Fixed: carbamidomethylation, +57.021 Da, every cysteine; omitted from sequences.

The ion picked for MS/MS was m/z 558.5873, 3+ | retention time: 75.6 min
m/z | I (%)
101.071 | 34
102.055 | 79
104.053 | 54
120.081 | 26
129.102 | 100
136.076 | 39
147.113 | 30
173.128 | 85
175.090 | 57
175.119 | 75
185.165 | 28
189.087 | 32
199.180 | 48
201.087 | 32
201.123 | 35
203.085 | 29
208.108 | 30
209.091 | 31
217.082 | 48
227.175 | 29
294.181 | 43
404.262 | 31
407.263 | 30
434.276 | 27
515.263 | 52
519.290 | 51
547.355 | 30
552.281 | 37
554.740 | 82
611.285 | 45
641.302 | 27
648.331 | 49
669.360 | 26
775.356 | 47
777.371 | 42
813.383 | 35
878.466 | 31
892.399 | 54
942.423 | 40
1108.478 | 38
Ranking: {"MAEAESLETAAEHER": 0.90}
Theoretical neutral mass: 1672.7363 Da
Matched intensity: 23%
Bonds covered: 5 of 14
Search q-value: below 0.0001
Protein match: Exocyst complex component 6B (EXOC6B, Q9Y2D4)
Protein positions: 6-20
Labelled peaks: 102.055 [imm E], 104.053 [imm M], 175.090 [a2], 175.119 [y1], 203.085 [b2], 641.302 [y5], 813.383 [y7], 942.423 [y8]

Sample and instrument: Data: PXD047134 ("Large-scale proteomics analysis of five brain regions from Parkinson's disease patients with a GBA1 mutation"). Taxon: Homo sapiens. Sample details: material: brain tissue; clinical group: idiopathic Parkinson's disease. The proteins were cleaved with trypsin. Measured on Q Exactive HF (HCD).